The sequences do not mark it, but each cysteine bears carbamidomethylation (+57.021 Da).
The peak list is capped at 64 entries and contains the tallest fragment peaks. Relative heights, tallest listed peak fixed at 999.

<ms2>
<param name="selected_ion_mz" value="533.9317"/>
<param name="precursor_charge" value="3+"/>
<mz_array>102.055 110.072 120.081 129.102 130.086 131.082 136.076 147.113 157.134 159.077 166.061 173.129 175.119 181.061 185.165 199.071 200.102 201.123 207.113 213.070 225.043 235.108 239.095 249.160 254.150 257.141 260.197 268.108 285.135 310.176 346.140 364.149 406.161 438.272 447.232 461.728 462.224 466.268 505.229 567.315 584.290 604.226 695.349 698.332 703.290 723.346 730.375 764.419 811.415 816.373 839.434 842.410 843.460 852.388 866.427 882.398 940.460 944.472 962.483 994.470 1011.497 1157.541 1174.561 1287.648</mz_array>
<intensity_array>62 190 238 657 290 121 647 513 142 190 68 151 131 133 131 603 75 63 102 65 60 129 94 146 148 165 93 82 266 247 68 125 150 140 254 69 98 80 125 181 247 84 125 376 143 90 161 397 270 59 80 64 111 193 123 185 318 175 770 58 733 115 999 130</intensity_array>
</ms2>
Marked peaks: y(1) (147.11); y(2) (310.18); y(4) (466.27); y(5) (567.32); y(6) (730.38); y(7) (843.46); b(2) (285.14); y(1)-H2O (129.10); y(1)-NH3 (130.09); a(2) (257.14); Imm-H (110.07); Imm-F (120.08); Imm-Y (136.08)
Interpretation: FHDDKNLYTGVYK, 0.99
Formula: C74H106N18O22; Backbone bonds with an ion: 7 of 12; Taxon: Trypanosoma brucei; Observed mass: 1598.773 Da

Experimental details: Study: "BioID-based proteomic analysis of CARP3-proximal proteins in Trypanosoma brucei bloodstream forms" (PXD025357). The sample was obtained from Trypanosoma brucei. Recorded for this sample: material: cells; time: bloodstream form. Proteolytic enzyme: trypsin. Acquired on Q Exactive. Note that fragments of known charge are reported as if singly charged.